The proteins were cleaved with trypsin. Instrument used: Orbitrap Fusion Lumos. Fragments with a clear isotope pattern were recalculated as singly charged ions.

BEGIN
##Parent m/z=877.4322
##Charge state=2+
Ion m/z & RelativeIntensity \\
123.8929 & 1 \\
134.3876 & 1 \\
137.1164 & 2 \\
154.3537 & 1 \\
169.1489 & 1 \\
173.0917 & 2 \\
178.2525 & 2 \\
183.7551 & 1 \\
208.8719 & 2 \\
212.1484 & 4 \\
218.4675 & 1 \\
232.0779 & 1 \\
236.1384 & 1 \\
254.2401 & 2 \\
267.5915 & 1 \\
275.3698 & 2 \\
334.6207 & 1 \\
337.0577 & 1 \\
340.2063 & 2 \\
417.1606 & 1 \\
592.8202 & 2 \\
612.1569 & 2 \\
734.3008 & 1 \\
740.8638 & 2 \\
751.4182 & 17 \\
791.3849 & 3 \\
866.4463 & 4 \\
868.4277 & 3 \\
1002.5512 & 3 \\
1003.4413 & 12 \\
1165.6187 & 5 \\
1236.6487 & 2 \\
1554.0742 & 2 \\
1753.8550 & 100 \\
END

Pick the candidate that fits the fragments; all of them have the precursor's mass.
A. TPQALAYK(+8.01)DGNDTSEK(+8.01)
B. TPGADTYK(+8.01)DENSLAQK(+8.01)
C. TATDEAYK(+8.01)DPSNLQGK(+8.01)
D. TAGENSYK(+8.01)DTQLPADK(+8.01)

(C)
Ion matches (b and y): 0 for A, 0 for B, 11 for C and 2 for D.

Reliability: 0.99
Peak identities:
y1-H2O: 137.1164
b2: 173.0917
y2: 212.1484
y3: 340.2063
ATDE internal: 417.1606
b7-H2O: 734.3008
y13++: 740.8638
y7: 751.4182
y14++: 791.3849
y8: 866.4463
prec-H2O++: 868.4277
y9: 1002.5512
b9: 1003.4413
y10: 1165.6187
y11: 1236.6487
prec: 1753.8550